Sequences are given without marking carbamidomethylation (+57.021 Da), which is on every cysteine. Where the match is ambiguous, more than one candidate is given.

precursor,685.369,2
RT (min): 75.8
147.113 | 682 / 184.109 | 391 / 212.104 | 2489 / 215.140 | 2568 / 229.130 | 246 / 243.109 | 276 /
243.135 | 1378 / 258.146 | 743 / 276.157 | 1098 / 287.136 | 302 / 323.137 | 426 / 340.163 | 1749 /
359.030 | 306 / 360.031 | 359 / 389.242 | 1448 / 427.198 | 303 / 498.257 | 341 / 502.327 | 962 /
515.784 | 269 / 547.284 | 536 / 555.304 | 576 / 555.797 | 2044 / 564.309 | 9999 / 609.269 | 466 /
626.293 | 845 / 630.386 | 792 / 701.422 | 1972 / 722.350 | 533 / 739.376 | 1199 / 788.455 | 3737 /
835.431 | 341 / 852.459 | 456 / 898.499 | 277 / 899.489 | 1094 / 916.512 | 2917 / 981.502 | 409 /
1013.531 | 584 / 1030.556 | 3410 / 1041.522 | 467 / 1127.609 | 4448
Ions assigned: [(147.113, "y1"), (184.109, "int PN-28"), (212.104, "int PN"), (215.140, "a2"), (243.109, "int NQ"), (243.135, "b2"), (258.146, "y2-18"), (276.157, "y2"), (287.136, "int QSA"), (340.163, "int PNQ"), (389.242, "y3"), (427.198, "int PNQS"), (502.327, "y4"), (515.784, "y9(2+)"), (555.304, "y10-18(2+)"), (555.797, "y10-17(2+)"), (564.309, "y10(2+)"), (626.293, "int PNQSAQ"), (630.386, "y5"), (701.422, "y6"), (722.350, "b7-18"), (788.455, "y7"), (898.499, "y8-18"), (899.489, "y8-17"), (916.512, "y8"), (981.502, "b9"), (1013.531, "y9-17"), (1030.556, "y9"), (1127.609, "y10")]
ID: LEPNQSAQILEK - secure, 99%
Molecular formula: C59H100N16O21; Monoisotopic mass: 1368.7249 Da; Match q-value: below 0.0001; Protein match: Up-regulated in Daf-2 domain-containing protein (pud-2.1, G5EBF3); Protein positions: 47-58; Order taken from the database: L1-E2

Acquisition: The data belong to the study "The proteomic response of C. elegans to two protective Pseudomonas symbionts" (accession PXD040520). Source species: Caenorhabditis elegans. Experimental condition: material: whole body; genotype: wild type; treatment: Pseudomonas lurida MYb11; time: 12 h post L4 (young adult); medium: peptone-free medium plates. Proteins were cut into peptides with trypsin. Measured on Orbitrap Fusion Lumos (HCD).